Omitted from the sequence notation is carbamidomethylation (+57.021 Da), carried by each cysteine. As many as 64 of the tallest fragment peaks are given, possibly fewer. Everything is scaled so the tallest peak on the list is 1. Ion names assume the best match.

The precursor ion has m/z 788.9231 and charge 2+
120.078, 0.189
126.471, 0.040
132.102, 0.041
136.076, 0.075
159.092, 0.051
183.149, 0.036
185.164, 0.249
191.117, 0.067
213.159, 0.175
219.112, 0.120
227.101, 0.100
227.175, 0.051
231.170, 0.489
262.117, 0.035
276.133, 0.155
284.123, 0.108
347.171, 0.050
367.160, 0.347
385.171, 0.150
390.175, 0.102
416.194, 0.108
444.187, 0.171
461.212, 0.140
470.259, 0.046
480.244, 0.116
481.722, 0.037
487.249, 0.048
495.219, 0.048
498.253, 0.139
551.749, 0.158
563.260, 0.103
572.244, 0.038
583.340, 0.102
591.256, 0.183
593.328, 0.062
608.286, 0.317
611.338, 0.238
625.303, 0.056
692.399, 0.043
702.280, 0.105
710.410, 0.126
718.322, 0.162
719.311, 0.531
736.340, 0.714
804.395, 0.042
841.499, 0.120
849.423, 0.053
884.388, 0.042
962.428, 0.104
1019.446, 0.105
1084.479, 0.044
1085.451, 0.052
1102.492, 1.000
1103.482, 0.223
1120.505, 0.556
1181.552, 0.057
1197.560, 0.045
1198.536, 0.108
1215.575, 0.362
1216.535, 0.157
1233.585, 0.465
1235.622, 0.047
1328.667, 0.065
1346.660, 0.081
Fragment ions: {"y1": 132.102, "y2": 231.170, "y8": 841.499, "b2": 219.112, "b3": 276.133, "b4": 347.171, "b5": 461.212, "b6": 608.286, "b7": 736.340, "b9": 962.428, "b10": 1019.446, "b11": 1120.505, "b12": 1233.585, "b13": 1346.660, "y2-18": 213.159, "b5-17": 444.187, "b6-17": 591.256, "b7-18": 718.322, "b7-17": 719.311, "b11-18": 1102.492, "b11-17": 1103.482, "b12-18": 1215.575, "b13-18": 1328.667, "a2": 191.117, "int(PE)": 227.101, "int(LL)": 227.175, "int(NF)": 262.117, "int(PEG)": 284.123, "int(PEGT)": 385.171, "int(NFQ)": 390.175, "int(PEGTL)": 498.253, "int(PEGTLL)": 611.338, "imm. F": 120.078}
Possible peptides:
- FAGANFQPEGTLLVL	very high
Modified residues: none
Molecular formula: C74H113N17O21
Intensity explained: 74%
Cleavages seen: 12 of 14
Taxon: Sordaria macrospora
Observed mass: 1575.832 Da
Termini: one end was not made by the enzyme
Residues the ladder does not order: F1-A2, P8-E9

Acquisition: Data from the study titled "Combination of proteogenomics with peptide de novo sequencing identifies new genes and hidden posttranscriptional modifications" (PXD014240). Sample from Sordaria macrospora. Sample details: strain: R19027 (wild type); genotype: wild type; genome: PRJNA391581; material: mycelium; time: 7 days; medium: BMM liquid medium; method: trypsin digestion, pH 8. Proteins were proteolysed with trypsin.